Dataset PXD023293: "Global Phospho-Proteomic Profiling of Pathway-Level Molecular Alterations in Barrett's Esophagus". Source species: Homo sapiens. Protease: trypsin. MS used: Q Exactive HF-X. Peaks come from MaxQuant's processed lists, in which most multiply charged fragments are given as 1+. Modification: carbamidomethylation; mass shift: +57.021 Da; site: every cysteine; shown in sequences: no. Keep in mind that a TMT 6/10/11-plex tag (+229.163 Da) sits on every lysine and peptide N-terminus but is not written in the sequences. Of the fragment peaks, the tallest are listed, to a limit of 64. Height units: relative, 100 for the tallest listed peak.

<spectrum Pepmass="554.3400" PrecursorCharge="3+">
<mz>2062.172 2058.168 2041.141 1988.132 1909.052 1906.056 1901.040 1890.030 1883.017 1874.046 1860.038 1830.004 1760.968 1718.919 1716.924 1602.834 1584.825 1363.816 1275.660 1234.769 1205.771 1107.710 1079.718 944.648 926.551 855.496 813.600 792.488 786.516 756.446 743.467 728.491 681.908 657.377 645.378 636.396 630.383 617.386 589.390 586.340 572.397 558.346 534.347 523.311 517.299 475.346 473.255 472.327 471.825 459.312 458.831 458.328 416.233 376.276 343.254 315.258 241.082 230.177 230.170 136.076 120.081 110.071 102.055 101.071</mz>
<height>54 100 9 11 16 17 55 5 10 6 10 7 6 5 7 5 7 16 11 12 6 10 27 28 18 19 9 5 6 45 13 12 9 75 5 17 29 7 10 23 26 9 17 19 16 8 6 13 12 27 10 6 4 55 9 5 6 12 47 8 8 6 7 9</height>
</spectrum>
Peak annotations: 230.170: intact tag; 376.276: y1; 416.233: b2; 459.312: y2-CH4SO; 473.255: b3; 523.311: y2; 558.346: a4; 572.397: y3-CH4SO; 586.340: b4; 636.396: y3; 657.377: b5; 728.491: y5-CH4SO; 756.446: b6; 792.488: y5; 926.551: b8
Best candidate: ADGLAVIGVLM[+15.9949]K
Confidence in the match: very strong
Close rivals: none close
Modifications: oxidation on M11; Chemical formula: C69[13C]8H135N15[15N]2O20S; Bonds covered: 10 of 11; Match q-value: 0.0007; Protein's organism: Homo sapiens; Precursor neutral mass: 1659.998 Da